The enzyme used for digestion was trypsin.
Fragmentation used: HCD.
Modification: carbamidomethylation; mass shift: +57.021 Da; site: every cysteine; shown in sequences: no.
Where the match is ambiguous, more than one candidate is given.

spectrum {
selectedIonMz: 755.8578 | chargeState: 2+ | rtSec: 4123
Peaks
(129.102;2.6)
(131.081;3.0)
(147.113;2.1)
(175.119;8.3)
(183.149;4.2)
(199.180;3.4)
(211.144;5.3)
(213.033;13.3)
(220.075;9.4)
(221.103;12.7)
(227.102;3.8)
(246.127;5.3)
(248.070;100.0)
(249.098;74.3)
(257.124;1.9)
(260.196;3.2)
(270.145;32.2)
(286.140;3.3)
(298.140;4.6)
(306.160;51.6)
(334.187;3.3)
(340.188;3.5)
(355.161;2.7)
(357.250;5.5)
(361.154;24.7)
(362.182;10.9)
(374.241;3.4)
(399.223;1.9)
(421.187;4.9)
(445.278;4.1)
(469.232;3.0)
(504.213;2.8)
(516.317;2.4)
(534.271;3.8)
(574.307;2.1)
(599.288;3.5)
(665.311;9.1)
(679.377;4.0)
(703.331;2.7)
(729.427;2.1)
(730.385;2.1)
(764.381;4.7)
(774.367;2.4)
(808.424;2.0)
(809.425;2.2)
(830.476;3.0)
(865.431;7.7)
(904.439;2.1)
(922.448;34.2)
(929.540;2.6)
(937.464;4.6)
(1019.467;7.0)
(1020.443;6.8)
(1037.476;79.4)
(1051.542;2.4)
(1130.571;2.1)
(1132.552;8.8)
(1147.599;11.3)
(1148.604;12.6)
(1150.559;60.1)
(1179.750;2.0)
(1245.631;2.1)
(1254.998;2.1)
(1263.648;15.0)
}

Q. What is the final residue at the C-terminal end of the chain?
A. It is arginine (R).

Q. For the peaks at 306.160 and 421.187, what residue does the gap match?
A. The separation is 115.027, consistent with aspartate (D) at residue mass 115.027.

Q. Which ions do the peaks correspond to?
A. 248.070 (b2), 1037.476 (y9), 1150.559 (y10), 306.160 (y2), 922.448 (y8), 361.154 (b3), 1263.648 (y11), 220.075 (a2), 665.311 (y5), 1132.552 (y10-H2O), 175.119 (y1), 865.431 (y7), 1019.467 (y9-H2O), 1020.443 (y9-NH3), 421.187 (y3), 764.381 (y6), 534.271 (y4), 286.140 (int(LN[Deamidated]G)), 703.331 (y12-H2O++), 1245.631 (y11-H2O), 904.439 (y8-H2O), 399.223 (int(ILN[Deamidated]G))

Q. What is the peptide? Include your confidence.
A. SCILN[Deamidated]GTVMLDMR (secure, 99%)

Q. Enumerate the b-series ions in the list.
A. b2 and b3.